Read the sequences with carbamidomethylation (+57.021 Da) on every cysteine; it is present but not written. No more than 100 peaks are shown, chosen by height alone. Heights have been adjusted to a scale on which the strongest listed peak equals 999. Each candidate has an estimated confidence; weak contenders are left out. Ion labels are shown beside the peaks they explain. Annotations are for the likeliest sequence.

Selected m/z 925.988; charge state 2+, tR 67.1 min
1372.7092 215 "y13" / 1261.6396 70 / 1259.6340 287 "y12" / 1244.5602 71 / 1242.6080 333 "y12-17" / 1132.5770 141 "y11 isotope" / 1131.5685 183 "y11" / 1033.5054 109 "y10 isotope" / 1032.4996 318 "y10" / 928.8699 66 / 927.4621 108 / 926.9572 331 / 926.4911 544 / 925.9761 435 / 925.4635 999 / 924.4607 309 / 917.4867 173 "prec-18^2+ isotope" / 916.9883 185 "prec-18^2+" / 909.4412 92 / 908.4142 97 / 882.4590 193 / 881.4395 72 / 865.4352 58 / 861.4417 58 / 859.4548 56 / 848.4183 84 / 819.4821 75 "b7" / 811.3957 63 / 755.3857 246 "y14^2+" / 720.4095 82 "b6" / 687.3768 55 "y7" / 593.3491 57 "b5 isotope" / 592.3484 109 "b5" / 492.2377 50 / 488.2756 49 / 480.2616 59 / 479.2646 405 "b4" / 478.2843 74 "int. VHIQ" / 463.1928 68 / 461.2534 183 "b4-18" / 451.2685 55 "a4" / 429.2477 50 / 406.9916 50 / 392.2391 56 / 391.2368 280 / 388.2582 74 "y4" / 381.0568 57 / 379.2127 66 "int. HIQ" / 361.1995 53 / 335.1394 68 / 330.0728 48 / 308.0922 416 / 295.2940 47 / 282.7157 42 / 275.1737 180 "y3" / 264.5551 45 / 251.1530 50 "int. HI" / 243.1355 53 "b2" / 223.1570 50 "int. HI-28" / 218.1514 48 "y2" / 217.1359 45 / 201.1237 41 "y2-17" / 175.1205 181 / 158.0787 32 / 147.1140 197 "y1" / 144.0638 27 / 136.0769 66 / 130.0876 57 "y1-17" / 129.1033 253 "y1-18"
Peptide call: EIVHIQVGQCGNQIGAK, probability 99%
Monoisotopic mass: 1849.9469 Da
Bonds covered: 11 of 16
Protein: Alpha tubulin, putative (IscW_ISCW018899, B7PNG4)
Location: 3-19
Order taken from the database: E1-I2, G8-C10, G11-Q13

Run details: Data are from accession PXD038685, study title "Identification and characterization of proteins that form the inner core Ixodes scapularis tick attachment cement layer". The study covers Ixodes scapularis and Oryctolagus cuniculus. The study identifies proteins forming the inner core layer of Ixodes scapularis attachment cement, aiming to find targets whose disruption would prevent tick feeding. Cement was isolated by laser-capture microdissection from cryosections of rabbit skin biopsies at sites where adult female ticks had been attached for 6 h or 24 h, and proteins were identified by LC-MS/MS, with unfed tick mouthparts used for comparison. Experimental condition: extract: urea protein extract, trypsin digest. The digest was prepared with trypsin. MS instrument: Q Exactive HF.